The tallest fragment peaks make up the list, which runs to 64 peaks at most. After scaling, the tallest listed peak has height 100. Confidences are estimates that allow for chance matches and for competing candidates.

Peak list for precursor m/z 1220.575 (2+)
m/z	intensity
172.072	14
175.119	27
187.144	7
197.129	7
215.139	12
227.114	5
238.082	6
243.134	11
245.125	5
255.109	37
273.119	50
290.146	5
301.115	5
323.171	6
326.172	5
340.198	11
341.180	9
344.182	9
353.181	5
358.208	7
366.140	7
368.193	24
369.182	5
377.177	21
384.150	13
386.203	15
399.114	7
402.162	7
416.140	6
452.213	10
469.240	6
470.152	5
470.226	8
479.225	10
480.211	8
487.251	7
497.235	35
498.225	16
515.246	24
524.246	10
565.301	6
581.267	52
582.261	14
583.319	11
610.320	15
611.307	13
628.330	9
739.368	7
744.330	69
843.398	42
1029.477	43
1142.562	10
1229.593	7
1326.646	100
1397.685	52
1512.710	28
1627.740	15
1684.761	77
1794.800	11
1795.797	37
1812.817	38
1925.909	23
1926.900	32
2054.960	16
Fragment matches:
175.119 → y1
290.146 → y2
377.177 → y3
524.246 → y4
581.267 → y5
744.330 → y6
843.398 → y7
1029.477 → y8
1142.562 → y9
1229.593 → y10
1326.646 → y11
1397.685 → y12
1512.710 → y13
1627.740 → y14
1684.761 → y15
1812.817 → y16
1925.909 → y17
2054.960 → y18
172.072 → b2
273.119 → b3
386.203 → b4
515.246 → b5
628.330 → b6
1794.800 → y16-H2O
1795.797 → y16-NH3
255.109 → b3-H2O
368.193 → b4-H2O
497.235 → b5-H2O
610.320 → b6-H2O
611.307 → b6-NH3
739.368 → b7-NH3
245.125 → a3
358.208 → a4
487.251 → a5
187.144 → internal-TI-CO
197.129 → internal-TI-H2O
215.139 → internal-TI
243.134 → internal-IE
301.115 → internal-QGD
326.172 → internal-TIE-H2O
344.182 → internal-TIE
416.140 → internal-QGDD
583.319 → internal-PSLWV
1926.900 → y17 isotope
Suggested sequence: GNTIEIQGDDAPSLWVYGFSDR, 99%
Formula: C108H158N28O37
Monoisotopic mass: 2439.1343 Da
Backbone bonds with an ion: 20 of 21
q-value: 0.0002

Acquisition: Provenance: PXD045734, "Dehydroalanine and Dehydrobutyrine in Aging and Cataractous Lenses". Derived from Homo sapiens. Recorded for this sample: material: lens fiber cells; extract: urea-insoluble fraction. The digesting enzyme was trypsin. The peptide ions were fragmented by HCD; the mass spectrometer was Q Exactive.